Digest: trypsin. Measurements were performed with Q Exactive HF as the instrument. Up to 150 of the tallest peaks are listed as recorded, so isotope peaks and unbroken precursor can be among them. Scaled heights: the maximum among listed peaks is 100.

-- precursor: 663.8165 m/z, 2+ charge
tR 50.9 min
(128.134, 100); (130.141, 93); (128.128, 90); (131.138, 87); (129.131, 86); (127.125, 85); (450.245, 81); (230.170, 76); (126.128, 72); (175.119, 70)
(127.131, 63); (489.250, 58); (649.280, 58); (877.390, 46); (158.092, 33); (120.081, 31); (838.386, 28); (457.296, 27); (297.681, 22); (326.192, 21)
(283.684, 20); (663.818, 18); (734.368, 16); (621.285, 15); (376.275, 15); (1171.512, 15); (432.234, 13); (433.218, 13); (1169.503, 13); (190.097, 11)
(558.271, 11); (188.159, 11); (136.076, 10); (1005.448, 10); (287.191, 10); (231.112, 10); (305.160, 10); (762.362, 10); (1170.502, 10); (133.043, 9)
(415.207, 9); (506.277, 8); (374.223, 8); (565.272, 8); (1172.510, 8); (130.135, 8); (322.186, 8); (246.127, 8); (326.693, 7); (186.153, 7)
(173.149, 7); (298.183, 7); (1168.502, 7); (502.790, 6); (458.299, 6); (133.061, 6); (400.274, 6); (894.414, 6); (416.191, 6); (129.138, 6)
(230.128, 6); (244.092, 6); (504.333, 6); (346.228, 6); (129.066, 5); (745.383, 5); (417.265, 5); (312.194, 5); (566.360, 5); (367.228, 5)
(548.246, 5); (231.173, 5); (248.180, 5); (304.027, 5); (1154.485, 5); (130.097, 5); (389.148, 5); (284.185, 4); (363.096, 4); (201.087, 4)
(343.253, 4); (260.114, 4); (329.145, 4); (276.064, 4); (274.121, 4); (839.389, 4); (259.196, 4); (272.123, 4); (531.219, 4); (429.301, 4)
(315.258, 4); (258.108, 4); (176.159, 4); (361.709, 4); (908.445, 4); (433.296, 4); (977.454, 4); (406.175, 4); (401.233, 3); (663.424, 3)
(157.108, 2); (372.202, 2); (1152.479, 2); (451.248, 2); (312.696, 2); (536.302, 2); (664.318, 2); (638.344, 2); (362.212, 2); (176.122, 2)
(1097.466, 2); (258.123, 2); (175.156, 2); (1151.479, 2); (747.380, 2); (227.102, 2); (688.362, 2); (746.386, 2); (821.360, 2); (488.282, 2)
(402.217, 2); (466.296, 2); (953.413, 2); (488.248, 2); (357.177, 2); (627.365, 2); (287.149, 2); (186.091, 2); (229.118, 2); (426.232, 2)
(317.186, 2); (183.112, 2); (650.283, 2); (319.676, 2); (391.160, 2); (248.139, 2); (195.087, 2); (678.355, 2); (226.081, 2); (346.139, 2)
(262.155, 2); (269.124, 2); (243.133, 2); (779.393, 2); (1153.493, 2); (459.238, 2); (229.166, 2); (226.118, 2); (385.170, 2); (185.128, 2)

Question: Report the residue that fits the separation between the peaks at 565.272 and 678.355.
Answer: Gap: 113.083 | Match: leucine or isoleucine (L/I) | Residue mass: 113.084

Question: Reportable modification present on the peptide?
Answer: Yes, this peptide carries a TMT 6/10/11-plex tag on the N-terminus and carbamidomethylation on C4.

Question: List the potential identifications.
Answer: (tmt)-GSDC(cam)IDQFR
Conf.: 0.99

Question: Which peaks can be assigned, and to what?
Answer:
reporter: 128.13
reporter: 130.14
reporter: 128.13
reporter: 131.14
reporter: 129.13
reporter: 127.13
y_3: 450.25
cleaved tag: 230.17
reporter: 126.13
y_1: 175.12
reporter: 127.13
b_3: 489.25
b_4: 649.28
b_6: 877.39
y_1-NH3: 158.09
imm. F: 120.08
y_6: 838.39
precursor 2+: 663.82
a_5: 734.37
a_4: 621.29
y_3-H2O: 432.23
y_3-NH3: 433.22
b_7: 1005.45
b_1: 287.19
y_2-NH3: 305.16
b_5: 762.36
imm. C(cam): 133.04
b_2: 374.22
y_4: 565.27
reporter: 130.14
y_2: 322.19
internal C(cam)I-CO: 246.13
reporter: 129.14
internal DQ: 244.09
a_2: 346.23
y_4-NH3: 548.25
cleaved tag 13C: 231.17
internal DC(cam)I: 389.15
internal SDC(cam): 363.10
internal DC(cam): 276.06
internal C(cam)I: 274.12
y_6 13C: 839.39
a_1: 259.20
a_7: 977.45
y_1-H2O: 157.11
y_3 13C: 451.25
precursor 2+ 13C: 664.32
y_1 13C: 176.12
y_6-NH3: 821.36
y_7: 953.41
internal IDQ: 357.18
internal ID: 229.12
b_4 13C: 650.28
internal DQF: 391.16
y_5: 678.36

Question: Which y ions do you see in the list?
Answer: y1, y2, y3, y4, y5, y6 and y7.

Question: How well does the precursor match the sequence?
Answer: The computed m/z is 663.8191; the error is therefore -3.9 ppm.